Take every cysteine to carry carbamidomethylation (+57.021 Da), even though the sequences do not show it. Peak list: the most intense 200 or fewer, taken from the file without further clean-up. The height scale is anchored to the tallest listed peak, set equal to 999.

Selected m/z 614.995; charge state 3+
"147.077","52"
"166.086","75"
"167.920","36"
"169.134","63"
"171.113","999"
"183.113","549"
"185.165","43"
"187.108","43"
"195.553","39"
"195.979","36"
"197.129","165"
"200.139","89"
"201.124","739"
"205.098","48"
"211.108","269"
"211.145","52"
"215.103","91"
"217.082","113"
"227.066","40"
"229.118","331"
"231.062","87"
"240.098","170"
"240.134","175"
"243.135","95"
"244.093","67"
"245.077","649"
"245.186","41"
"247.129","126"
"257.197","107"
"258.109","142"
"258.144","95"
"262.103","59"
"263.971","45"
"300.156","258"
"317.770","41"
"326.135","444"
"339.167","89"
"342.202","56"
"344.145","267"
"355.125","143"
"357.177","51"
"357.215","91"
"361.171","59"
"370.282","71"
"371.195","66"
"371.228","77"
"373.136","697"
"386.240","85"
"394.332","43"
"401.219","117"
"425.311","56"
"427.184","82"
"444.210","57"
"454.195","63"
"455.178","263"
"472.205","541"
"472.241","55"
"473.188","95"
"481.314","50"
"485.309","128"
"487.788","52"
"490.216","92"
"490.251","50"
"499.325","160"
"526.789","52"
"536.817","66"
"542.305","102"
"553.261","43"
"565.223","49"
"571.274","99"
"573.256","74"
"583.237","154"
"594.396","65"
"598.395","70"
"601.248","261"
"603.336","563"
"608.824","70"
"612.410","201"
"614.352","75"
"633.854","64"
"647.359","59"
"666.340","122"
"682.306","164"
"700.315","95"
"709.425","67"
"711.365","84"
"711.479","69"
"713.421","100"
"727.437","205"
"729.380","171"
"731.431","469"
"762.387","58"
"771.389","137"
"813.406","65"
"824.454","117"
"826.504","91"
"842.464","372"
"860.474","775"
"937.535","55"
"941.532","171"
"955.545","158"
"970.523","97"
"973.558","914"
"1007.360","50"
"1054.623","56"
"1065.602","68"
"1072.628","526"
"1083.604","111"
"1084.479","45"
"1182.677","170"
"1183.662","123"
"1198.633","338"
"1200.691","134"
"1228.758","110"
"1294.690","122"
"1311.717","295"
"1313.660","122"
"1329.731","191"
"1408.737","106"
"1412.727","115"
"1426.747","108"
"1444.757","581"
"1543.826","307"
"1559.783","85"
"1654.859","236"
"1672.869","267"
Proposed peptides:
#1 AVEVDEQVIEKKLDDL, probability 0.99
Share of listed intensity explained: 60%; Bonds covered: 11 of 15; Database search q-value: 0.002; Protein match: CSD domain-containing protein (cey-3, P91398); Residues: 8-23; Organism: Caenorhabditis elegans; Termini: one end was not made by the enzyme
Peaks accounted for:
* 247.13 = y2
* 603.34 = y5
* 731.43 = y6
* 860.47 = y7
* 973.56 = y8
* 1072.63 = y9
* 536.82 = y9²⁺
* 1200.69 = y10
* 1329.73 = y11
* 1444.76 = y12
* 1543.83 = y13
* 1672.87 = y14
* 171.11 = b2
* 300.16 = b3
* 229.12 = y2-H2O
* 344.15 = y3-H2O
* 713.42 = y6-H2O
* 357.22 = y6-H2O²⁺
* 842.46 = y7-H2O
* 955.55 = y8-H2O
* 1054.62 = y9-H2O
* 1182.68 = y10-H2O
* 1183.66 = y10-NH3
* 1311.72 = y11-H2O
* 1426.75 = y12-H2O
* 1654.86 = y14-H2O
* 187.11 = internal-VD-CO
* 215.10 = internal-VD
* 217.08 = internal-DE-CO
* 227.07 = internal-DE-H2O
* 231.06 = internal-DD
* 240.10 = internal-EQ-H2O
* 240.13 = internal-EK-H2O
* 243.14 = internal-IE
* 245.08 = internal-DE
* 257.20 = internal-KK
* 258.11 = internal-EQ
* 258.14 = internal-EK
* 339.17 = internal-EQV-H2O
* 342.20 = internal-VIE
* 355.13 = internal-DEQ-H2O
* 357.18 = internal-EQV
* 370.28 = internal-KKL
* 371.23 = internal-IEK
* 373.14 = internal-DEQ
* 386.24 = internal-EKK
* 472.21 = internal-VDEQ
* 472.24 = internal-KLDD
* 473.19 = internal-EVDE
* 485.31 = internal-KKLD
* 499.33 = internal-IEKK

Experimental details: Organism of origin: Caenorhabditis elegans. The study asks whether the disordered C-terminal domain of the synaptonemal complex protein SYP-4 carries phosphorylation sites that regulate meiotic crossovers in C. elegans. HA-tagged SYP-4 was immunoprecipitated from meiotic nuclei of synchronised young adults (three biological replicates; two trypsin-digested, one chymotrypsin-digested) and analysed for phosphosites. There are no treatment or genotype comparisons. The digesting enzyme was chymotrypsin.